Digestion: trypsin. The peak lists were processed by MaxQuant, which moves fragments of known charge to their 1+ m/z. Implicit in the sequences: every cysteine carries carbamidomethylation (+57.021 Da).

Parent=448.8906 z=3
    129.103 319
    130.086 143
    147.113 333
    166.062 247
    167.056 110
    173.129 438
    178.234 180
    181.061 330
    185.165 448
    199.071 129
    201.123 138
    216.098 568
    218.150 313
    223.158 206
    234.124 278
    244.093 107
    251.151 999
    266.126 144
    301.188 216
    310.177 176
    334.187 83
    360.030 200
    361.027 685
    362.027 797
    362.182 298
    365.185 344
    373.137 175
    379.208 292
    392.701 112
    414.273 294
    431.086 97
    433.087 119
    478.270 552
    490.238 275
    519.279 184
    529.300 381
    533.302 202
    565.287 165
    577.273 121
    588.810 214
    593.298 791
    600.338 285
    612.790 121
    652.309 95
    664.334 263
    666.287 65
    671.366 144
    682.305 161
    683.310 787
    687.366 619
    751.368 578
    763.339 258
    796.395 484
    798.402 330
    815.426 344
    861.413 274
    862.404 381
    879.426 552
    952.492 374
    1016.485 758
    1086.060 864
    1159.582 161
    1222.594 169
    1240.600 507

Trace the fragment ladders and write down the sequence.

The neutral mass calculated from the precursor m/z 448.8906 and charge 3+ is 1343.650 Da.

Series: y; read from: C-terminus; start: water plus a proton (19.018):
y1 147.113: +128.095 = K
y2 218.150: +71.037 = A
y3 365.185: +147.035 = M(+15.99)
y4 478.270: +113.085 = L/I
y5 593.298: +115.028 = D
y6 664.334: +71.036 = A
y7 751.368: +87.034 = S
y8 879.426: +128.058 = Q
y9 1016.485: +137.059 = H
Whole peptide (MH+) minus the last y ion: 328.17 = a gap that this step does not resolve

Sequence with mass gaps: {328.17}HQSADLM[Oxidation]AK. L is written for L/I.

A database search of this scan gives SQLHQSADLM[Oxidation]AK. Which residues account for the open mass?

SQL accounts for the 328.17 gap (calc. 328.175).
Its calculated mass is 1343.650 Da, and the precursor gives 1343.650.

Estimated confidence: 99%
What each peak is: 593.298: y5; 1016.485: y9; 687.366: y7-CH4SO; 751.368: y7; 216.098: b2; 478.270: y4; 879.426: y8; 1240.600: y11-NH3; 862.404: y8-NH3; 529.300: y5-CH4SO; 952.492: y9-CH4SO; 365.185: y3; 815.426: y8-CH4SO; 147.113: y1; 129.103: y1-H2O; 218.150: y2; 414.273: y4-CH4SO; 379.208: int QLH; 600.338: y6-CH4SO; 861.413: y8-H2O; 664.334: y6; 301.188: a3; 565.287: y10++; 130.086: y1-NH3; 201.123: y2-NH3; 199.071: b2-NH3; 577.273: b5-NH3